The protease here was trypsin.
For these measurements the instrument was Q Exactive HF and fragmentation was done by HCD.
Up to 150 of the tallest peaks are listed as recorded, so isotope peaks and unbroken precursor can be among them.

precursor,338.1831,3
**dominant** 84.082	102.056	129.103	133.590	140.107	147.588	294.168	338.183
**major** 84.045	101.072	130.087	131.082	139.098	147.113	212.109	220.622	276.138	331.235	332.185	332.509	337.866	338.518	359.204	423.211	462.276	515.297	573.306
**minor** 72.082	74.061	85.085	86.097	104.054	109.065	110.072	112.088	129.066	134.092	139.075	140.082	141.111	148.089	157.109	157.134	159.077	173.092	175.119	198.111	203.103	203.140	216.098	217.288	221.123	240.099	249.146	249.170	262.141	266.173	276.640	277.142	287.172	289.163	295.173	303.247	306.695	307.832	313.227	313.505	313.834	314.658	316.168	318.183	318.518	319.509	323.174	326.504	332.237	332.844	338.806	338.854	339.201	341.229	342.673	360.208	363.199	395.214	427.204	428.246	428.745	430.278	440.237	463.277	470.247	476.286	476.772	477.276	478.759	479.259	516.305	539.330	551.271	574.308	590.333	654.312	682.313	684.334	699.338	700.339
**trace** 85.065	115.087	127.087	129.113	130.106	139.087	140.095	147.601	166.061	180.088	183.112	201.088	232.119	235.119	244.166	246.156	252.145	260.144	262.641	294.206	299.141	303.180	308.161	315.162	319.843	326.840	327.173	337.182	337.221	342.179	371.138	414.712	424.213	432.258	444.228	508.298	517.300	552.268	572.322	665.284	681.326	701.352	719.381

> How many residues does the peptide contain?
It contains 7 residues.

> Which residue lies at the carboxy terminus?
K = lysine.

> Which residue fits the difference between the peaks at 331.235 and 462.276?
The spacing comes out at 131.041. That corresponds to methionine (M), residue mass 131.040.

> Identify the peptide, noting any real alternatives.
RHEQMK[+56.0262]K
Probability correct: 90%

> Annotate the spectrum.
Imm-K-NH3 = 84.082, y1-H2O = 129.103, b2 = 294.168, b2++ = 147.588, Imm-E = 102.056, precursor+++ = 338.183, Imm-E-H2O = 84.045, y2 = 331.235, y1 = 147.113, y3 = 462.276, b4++ = 276.138, y4-NH3 = 573.306, precursor-NH3+++ = 332.509, b3 = 423.211, precursor+++ isotope = 338.518, Imm-Q = 101.072, b3++ = 212.109, y1-NH3 = 130.087, precursor-H2O+++ = 332.185, b5 = 682.313, Imm-M = 104.054, a2 = 266.173, b4 = 551.271, Imm-R-NH3 = 112.088, precursor-NH3+++ isotope = 332.844, b2-NH3++ = 139.075, Imm-H = 110.072, b2 isotope = 295.173, precursor+++ 2nd isotope = 338.854, a5 = 654.312, y1++ = 74.061, y4 = 590.333, y2 isotope = 332.237, b2++ isotope = 148.089, Imm-K-NH3 isotope = 85.085, b4++ isotope = 276.640, y4-NH3 isotope = 574.308, y3 isotope = 463.277, b3-H2O++ = 203.103, y2-H2O = 313.227, a3 = 395.214, QMK[+56.0262] internal = 444.228, b3 isotope = 424.213, y5 = 719.381, y4-H2O = 572.322, a1 = 129.113, b5-NH3 = 665.284, y1-H2O isotope = 130.106

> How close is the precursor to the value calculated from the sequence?
The deviation from the calculated m/z of 338.1834 is -0.9 ppm.

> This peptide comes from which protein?
Septin-7 (SEPTIN7, Q16181), residues 382 to 388.

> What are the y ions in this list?
y1, y2, y3, y4 and y5.

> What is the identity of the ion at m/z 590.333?
The m/z 590.333 peak is y4, meaning the last 4 residues (QMKK), charge 1+.